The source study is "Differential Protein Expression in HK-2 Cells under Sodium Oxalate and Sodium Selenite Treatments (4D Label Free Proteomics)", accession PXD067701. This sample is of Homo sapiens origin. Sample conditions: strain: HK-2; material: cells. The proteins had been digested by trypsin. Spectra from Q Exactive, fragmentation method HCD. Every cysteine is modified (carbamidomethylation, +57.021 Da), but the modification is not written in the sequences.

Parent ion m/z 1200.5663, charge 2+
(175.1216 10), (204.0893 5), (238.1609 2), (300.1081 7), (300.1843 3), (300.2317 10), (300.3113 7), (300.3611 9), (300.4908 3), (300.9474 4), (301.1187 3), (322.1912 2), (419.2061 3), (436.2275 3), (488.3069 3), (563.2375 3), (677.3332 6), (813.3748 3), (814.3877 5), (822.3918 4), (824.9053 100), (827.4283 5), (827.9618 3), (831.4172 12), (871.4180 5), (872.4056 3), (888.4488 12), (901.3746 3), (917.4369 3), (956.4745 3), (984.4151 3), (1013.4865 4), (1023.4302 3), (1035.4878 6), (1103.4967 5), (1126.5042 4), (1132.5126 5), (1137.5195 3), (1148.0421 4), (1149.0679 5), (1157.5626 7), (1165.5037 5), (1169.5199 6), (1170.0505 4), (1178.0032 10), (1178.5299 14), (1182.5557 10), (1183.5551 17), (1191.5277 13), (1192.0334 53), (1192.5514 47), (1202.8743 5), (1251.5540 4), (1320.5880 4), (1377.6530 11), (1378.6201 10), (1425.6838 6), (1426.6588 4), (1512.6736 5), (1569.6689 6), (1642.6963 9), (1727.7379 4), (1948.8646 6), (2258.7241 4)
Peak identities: 824.9053 (y17^2) | 1192.0334 (prec-17^2) | 1191.5277 (prec-18^2) | 888.4488 (y9) | 831.4172 (y8) | 1377.6530 (y15) | 175.1216 (y1) | 677.3332 (y6) | 1035.4878 (y10) | 1569.6689 (b17) | 871.4180 (y9-17) | 814.3877 (y8-17) | 1512.6736 (b16) | 1132.5126 (y11-17) | 1251.5540 (b14) | 1320.5880 (y14) | 436.2275 (y3) | 419.2061 (y3-17) | 1137.5195 (b12) | 563.2375 (b6-17) | 322.1912 (y2)
Suggested sequence: GGNFGFGDSR[Dimethyl]GGGGNFGPGPGSNFR (confidence 0.85)
Mods: dimethylation on R10
Molecular formula: C104H146N34O33
Organism: Homo sapiens
Precursor neutral mass: 2399.118 Da
Stretches of unproven order: G1-D8, S9-R10, P18-G19, P20-S22